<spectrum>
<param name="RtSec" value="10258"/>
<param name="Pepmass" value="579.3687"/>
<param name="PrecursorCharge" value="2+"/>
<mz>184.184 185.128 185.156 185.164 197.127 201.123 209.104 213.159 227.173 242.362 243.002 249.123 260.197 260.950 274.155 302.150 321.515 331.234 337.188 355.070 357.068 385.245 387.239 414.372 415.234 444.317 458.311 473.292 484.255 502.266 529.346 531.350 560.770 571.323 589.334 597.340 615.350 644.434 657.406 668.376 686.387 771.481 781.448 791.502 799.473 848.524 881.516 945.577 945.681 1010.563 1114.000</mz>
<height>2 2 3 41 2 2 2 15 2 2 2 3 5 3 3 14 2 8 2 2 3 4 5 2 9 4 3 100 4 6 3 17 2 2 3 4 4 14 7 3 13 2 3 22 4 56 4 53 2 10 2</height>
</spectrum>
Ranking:
1) VLPGFLSLALK, high
Calculated monoisotopic mass: 1156.7220 Da | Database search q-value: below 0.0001 | Protein: Uncharacterized protein (CT0912, Q8KDY2) | Observed mass: 1156.723 Da | Order not shown by the fragments: V1-L2, L10-K11
Fragment assignments: 185.128 -> internal LA, 185.164 -> a2, 201.123 -> internal LS, 213.159 -> b2, 260.197 -> y2, 302.150 -> internal PGF, 331.234 -> y3, 385.245 -> internal LSLA, 415.234 -> internal LPGF, 444.317 -> y4, 473.292 -> y9²⁺, 502.266 -> internal PGFLS, 531.350 -> y5, 615.350 -> internal PGFLSL, 644.434 -> y6, 791.502 -> y7, 848.524 -> y8, 945.577 -> y9

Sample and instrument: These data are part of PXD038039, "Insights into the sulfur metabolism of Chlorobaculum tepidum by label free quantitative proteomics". Origin (species): Chlorobaculum tepidum TLS. Protease for the digest: trypsin. Tandem mass spectra were obtained by HCD.